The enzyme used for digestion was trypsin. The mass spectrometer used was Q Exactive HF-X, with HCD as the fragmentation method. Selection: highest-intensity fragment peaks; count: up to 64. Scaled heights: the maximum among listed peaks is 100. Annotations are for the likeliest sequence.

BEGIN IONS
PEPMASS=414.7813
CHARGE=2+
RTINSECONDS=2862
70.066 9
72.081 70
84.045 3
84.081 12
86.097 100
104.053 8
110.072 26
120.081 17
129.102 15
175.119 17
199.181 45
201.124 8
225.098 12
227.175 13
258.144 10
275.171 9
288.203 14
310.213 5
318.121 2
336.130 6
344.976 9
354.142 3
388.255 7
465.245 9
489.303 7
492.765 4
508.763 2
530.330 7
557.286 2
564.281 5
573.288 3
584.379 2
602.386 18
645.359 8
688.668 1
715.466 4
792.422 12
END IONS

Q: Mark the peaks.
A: 275.171: y2 +QK; 388.255: y3 +I; 489.303: y4 +T; 602.386: y5 +L; 715.466: y6 +L; 227.175: b2 +LL; 129.102: y1-18; 258.144: y2-17; 584.379: y5-18; 199.181: a2; 84.045: Imm-Q-17; 84.081: Imm-K-17; 86.097: Imm-L/I

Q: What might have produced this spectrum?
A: LLLTIQK
Posterior probability: 99%

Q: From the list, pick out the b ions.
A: b2.

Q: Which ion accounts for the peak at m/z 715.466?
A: The peak at m/z 715.466 is assigned to y6, which represents the last 6 residues (LLTIQK), charge 1+.

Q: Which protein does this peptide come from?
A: Histone-lysine N-methyltransferase 2D (Kmt2d, Q6PDK2), residues 5043 to 5049.

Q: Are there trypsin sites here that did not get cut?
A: None.